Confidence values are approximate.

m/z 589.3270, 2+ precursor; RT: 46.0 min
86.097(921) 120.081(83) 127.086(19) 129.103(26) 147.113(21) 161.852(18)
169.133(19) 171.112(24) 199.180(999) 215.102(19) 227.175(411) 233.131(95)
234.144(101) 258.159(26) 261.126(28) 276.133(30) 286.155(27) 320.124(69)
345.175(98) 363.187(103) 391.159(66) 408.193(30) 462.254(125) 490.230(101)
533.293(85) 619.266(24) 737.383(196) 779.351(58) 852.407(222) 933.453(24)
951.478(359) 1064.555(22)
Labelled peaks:
y1 +K: 147.113
y2 +S: 234.144
y3 +E: 363.187
y4 +V: 462.254
y5 +A: 533.293
y7 +GF: 737.383
y8 +D: 852.407
y9 +V: 951.478
y10 +I: 1064.555
b2 +LI: 227.175
y1-H2O: 129.103
y3-H2O: 345.175
a2: 199.180
int AV: 171.112
int VD: 215.102
int GFA: 276.133
int DGF: 320.124
int DGFA: 391.159
L/I immonium: 86.097
F immonium: 120.081
Peptide call: LIVDGFAVESK 99%
Modifications: none | Formula: C54H88N12O17 | Observed mass: 1176.639 Da | Order taken from the database: G5-F6

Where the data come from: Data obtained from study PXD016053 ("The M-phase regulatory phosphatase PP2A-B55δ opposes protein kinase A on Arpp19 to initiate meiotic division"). Organism: Xenopus laevis. Proteolytic enzyme: trypsin. The experiment used Q Exactive Plus as its mass spectrometer.